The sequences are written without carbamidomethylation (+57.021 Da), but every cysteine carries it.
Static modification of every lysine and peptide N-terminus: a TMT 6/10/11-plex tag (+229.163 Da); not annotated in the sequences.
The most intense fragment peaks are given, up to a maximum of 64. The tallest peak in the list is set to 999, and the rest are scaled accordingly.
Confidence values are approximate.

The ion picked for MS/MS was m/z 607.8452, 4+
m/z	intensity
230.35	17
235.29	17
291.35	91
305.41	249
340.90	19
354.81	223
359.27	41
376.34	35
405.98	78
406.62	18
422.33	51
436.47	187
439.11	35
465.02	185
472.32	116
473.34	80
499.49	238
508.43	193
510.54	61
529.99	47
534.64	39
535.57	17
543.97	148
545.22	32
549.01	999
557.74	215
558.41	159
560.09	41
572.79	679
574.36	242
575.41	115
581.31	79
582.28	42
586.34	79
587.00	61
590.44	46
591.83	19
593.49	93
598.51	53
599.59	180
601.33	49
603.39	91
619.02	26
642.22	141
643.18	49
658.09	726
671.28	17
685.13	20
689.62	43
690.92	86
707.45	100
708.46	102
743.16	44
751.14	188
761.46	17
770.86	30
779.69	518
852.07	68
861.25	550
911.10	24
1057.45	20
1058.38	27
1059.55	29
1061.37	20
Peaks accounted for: y(1)+ +K = 376.34; y(3)+ +PT = 574.36; y(4)+ +D = 689.62; y(7)++ +SSR = 510.54; y(8)++ +V = 560.09; y(10)++ +VP = 658.09; y(11)++ +V = 707.45; y(12)++ +S = 751.14; y(13)++ +G = 779.69; y(14)++ +Y = 861.25; y(17)+++ +LHV = 690.92; b(2)+ +EL = 472.32; b(3)++ +H = 305.41; b(4)+ +V = 708.46; b(4)++ = 354.81; b(5)++ +Y = 436.47; b(6)++ +G = 465.02; b(7)++ +S = 508.43; b(8)++ +V = 557.74; y(9)-H2O++ = 599.59; b(8)-H2O++ = 549.01; a(3)+ = 581.31; prec-H2O++++ = 603.39; y(3)+ 13C = 575.41
Call: ELHVYGSVVPVSSRDPTK - 99%
PTMs: only the fixed ones; Formula: C103[13C]8H180N26[15N]2O32; Mass error: -0.4 ppm; From protein: Elongator complex protein 3 (Elp3, Q9CZX0); Residues: 474-491; Species: Mus musculus; Precursor neutral mass: 2427.352 Da; Order taken from the database: V9-P10, S12-R14, P16-T17

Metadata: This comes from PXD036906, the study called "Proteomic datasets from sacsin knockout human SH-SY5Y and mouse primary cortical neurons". In terms of species, the sample is from Mus musculus. The digestion used trypsin. Tandem mass spectra were obtained by CID. Fragment tolerance: 0.5 m/z.